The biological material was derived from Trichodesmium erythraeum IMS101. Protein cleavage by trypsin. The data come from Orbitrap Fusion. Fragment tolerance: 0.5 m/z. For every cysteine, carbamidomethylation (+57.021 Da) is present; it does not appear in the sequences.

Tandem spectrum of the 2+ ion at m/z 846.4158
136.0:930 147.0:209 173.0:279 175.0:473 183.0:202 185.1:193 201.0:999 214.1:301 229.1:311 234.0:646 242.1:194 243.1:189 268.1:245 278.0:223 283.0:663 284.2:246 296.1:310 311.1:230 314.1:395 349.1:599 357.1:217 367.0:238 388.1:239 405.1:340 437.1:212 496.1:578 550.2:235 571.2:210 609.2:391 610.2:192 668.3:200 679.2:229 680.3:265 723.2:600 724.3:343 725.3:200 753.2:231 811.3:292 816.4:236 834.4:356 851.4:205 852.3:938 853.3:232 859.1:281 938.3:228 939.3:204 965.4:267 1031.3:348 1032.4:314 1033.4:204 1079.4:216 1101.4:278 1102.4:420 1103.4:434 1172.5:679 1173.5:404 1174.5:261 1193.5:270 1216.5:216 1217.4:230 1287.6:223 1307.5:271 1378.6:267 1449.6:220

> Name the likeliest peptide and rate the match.
EAIANNNLENLFDSK
ID confidence: firm

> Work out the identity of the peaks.
147.0 y1 | 234.0 y2 | 349.1 y3 | 496.1 y4 | 609.2 y5 | 723.2 y6 | 852.3 y7 | 965.4 y8 | 1079.4 y9 | 1193.5 y10 | 1307.5 y11 | 1378.6 y12 | 201.0 b2 | 314.1 b3 | 183.0 b2-H2O | 296.1 b3-H2O | 367.0 b4-H2O | 173.0 a2 | 357.1 a4 | 610.2 y5 isotope | 724.3 y6 isotope | 853.3 y7 isotope

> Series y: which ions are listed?
y1, y2, y3, y4, y5, y6, y7, y8, y9, y10, y11 and y12.